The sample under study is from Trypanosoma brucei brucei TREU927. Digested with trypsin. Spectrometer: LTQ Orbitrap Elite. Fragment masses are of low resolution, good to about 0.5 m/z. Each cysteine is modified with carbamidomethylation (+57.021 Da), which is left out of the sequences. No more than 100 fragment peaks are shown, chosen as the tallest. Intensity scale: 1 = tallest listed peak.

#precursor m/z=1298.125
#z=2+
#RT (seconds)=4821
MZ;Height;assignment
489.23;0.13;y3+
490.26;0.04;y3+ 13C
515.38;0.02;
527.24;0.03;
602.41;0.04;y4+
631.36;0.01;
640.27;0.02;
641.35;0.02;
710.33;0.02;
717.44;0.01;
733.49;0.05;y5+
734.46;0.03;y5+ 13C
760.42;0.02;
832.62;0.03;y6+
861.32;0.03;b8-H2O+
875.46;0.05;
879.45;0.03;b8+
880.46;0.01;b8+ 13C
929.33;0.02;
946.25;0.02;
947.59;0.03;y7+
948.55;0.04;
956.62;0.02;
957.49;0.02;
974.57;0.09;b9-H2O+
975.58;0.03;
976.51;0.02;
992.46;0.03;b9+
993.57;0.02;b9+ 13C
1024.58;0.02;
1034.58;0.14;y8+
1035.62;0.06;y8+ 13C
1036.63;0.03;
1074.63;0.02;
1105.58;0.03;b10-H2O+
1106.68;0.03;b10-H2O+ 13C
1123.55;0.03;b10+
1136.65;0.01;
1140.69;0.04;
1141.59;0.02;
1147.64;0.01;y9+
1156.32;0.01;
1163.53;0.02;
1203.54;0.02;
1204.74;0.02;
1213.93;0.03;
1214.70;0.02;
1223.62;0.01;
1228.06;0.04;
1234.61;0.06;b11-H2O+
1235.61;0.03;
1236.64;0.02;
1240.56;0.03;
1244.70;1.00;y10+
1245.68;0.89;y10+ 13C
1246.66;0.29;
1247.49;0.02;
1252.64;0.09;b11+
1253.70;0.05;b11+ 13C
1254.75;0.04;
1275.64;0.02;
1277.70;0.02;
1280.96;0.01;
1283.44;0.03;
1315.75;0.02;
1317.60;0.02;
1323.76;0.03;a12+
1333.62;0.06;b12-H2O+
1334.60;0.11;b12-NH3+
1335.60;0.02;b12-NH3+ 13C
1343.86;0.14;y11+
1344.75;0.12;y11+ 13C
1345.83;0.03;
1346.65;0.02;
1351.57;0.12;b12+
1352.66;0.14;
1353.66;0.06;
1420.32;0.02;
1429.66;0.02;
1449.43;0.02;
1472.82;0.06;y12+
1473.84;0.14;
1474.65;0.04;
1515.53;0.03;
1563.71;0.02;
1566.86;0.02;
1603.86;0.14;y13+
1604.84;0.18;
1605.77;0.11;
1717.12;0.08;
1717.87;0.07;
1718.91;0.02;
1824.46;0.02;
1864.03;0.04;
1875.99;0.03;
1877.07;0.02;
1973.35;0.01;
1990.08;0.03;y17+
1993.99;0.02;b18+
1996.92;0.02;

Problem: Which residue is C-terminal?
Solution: R (arginine).

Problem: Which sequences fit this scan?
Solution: VAFQCDGTIMEVPISDVMIWQR 99%